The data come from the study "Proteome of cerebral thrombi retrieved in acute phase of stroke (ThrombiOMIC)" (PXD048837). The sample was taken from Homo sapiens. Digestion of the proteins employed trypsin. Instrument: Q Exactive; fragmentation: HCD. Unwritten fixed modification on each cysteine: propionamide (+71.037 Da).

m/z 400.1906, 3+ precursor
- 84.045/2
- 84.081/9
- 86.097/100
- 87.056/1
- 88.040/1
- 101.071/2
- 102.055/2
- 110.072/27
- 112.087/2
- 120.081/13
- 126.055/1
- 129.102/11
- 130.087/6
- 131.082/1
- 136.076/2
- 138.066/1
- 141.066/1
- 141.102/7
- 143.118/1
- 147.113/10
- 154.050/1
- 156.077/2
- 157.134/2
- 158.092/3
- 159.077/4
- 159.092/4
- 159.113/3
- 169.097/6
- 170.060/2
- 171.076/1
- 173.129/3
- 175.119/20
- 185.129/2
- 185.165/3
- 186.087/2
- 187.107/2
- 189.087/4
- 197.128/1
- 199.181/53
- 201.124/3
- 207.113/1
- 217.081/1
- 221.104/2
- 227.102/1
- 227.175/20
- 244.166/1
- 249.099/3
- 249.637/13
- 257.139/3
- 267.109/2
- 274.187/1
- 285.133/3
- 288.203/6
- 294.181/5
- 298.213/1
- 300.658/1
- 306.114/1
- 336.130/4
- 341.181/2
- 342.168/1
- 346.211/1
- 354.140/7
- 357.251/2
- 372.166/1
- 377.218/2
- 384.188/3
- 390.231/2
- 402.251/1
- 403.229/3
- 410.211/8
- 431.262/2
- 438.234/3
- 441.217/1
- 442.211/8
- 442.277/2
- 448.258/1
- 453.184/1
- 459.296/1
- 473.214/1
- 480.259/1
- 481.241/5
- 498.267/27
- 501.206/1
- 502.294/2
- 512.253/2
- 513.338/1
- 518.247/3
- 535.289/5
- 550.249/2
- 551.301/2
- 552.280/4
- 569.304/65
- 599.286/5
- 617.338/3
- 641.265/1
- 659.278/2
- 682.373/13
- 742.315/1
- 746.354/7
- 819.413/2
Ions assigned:
y1	147.113
y2	294.181
y3	441.217
y4	512.253
y5	599.286
y6	746.354
y7^2	442.211
y9^2	550.249
b2	187.107
y1-H2O	129.102
y1-NH3	130.087
y3-CH4SO	377.218
y4-CH4SO	448.258
y5-CH4SO	535.289
y7-CH4SO	819.413
y7-CH4SO^2	410.211
y9-CH4SO^2	518.247
b2-H2O	169.097
a2	159.113
immonium E-H2O	84.045
immonium K-NH3	84.081
immonium E	102.055
immonium H	110.072
immonium F	120.081
Match: VSEHFSAM(ox)FK (confidence 99%)
Modified residues: oxidation on M8; Molecular formula: C54H79N13O16S; Cleavages seen: 9 of 9; From protein: Tubulin beta-1 chain (TUBB1, Q9H4B7); Measured neutral mass: 1197.550 Da; Order taken from the database: none